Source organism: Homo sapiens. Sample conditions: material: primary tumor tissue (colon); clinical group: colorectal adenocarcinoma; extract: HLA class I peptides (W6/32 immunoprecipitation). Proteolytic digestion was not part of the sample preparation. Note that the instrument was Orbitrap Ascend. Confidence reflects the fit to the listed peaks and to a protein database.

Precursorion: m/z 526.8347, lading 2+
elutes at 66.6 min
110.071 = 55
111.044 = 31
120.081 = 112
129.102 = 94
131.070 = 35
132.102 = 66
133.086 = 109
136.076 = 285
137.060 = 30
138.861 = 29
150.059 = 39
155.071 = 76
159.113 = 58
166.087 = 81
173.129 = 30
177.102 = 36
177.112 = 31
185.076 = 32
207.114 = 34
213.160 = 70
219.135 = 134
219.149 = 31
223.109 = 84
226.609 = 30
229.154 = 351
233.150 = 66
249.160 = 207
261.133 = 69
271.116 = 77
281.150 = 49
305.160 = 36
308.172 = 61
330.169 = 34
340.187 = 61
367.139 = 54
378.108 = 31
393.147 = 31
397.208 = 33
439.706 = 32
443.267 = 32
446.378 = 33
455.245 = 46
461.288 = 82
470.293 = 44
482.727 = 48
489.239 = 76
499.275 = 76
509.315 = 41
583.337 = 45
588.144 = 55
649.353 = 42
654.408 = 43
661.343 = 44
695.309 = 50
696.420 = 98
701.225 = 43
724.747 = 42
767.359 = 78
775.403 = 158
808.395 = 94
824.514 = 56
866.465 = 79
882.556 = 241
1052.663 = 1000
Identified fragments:
110.071: imm(H)
120.081: imm(F)
132.102: y1
229.154: y2
308.172: b3
455.245: b4
461.288: b8++
583.337: b5
696.420: b6
824.514: b7
882.556: y7
1052.663: prec
Possible sequences:
* GLHFKIKPI, very strong, 99%
Modified residues: none; Molecular formula: C52H85N13O10; Precursor error: +0.6 ppm; Precursor neutral mass: 1051.655 Da; Stretches of unproven order: G1-L2